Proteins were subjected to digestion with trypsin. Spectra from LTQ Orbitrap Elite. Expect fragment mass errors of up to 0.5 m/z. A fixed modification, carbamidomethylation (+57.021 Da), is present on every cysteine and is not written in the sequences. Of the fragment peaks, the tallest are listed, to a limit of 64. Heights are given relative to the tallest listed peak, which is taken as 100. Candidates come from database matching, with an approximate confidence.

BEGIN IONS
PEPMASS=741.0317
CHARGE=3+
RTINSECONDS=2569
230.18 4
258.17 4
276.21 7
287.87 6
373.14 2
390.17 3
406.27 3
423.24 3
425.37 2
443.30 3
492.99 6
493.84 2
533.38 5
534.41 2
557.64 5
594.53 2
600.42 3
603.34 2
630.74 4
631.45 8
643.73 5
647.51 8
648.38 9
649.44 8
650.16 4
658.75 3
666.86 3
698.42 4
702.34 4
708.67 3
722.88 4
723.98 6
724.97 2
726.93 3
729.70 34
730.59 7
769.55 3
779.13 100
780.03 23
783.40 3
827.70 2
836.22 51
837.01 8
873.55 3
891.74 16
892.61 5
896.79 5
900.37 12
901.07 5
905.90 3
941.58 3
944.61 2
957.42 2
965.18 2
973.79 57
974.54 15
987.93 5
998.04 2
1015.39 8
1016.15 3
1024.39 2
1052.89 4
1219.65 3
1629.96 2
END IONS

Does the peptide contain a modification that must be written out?
No.

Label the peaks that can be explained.
y4^2: 287.87
y7^2: 443.30
y8^2: 492.99
y10^2: 630.74
y13^2: 779.13
y14^2: 836.22
y15^2: 900.37
y16^2: 973.79
b2: 276.21
b3: 423.24
y15-NH3^2: 891.74
b2-H2O: 258.17
b3-NH3: 406.27
b5-NH3: 648.38
b10-H2O: 1219.65
b17-H2O^2 or b17-NH3^2: 1015.39

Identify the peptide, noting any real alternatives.
QFFQNPQAFEVVPDRNER
Certainty: near certain, 99%

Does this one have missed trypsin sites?
The missed-cleavage count is 1, with no cut after R15.